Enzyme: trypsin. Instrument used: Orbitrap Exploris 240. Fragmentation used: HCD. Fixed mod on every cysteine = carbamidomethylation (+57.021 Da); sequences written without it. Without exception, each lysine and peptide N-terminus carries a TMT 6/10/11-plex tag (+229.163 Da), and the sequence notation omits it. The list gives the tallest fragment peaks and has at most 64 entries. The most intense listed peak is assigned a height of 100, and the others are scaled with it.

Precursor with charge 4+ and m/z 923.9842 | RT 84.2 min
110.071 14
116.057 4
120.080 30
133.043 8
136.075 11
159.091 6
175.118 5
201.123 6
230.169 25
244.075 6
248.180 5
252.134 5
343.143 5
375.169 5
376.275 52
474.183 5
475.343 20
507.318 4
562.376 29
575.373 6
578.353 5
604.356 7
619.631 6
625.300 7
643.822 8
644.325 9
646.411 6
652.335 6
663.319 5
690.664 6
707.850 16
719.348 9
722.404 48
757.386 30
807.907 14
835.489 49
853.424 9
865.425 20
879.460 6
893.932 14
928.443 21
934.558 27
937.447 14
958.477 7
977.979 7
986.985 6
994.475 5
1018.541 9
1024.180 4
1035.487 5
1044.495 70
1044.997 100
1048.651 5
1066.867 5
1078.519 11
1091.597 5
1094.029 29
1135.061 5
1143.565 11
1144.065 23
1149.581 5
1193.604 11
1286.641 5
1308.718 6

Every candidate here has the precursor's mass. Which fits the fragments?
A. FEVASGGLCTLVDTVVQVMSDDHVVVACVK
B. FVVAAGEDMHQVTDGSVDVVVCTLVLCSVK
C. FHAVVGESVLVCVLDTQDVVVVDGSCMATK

B
b and y ions matched in the spectrum: 2 for A, 23 for B and 2 for C.

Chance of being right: 99%
Ion assignments: 110.07 = Imm-H | 120.08 = Imm-F | 133.04 = Imm-C(cam) | 201.12 = int(VT) | 230.17 = whole tag | 375.17 = int(CTL) | 376.28 = y1 | 475.34 = y2 | 562.38 = y3 | 575.37 = b3 | 643.82 = b10++ | 644.33 = b10++ M+1 | 646.41 = b4 | 707.85 = b11++ | 722.40 = y4 | 757.39 = b12++ | 807.91 = b13++ | 835.49 = y5 | 865.43 = b14++ | 893.93 = b15++ | 928.44 = b16-H2O++ | 934.56 = y6 | 937.45 = b16++ | 977.98 = b17-H2O++ | 986.99 = b17++ | 1018.54 = b8 | 1035.49 = b18-H2O++ | 1044.50 = b18++ | 1045.00 = b18++ M+1 | 1094.03 = b19++ | 1135.06 = b20-NH3++ | 1143.57 = b20++ | 1144.07 = b20++ M+1 | 1149.58 = b9 | 1286.64 = b10 | 1308.72 = y9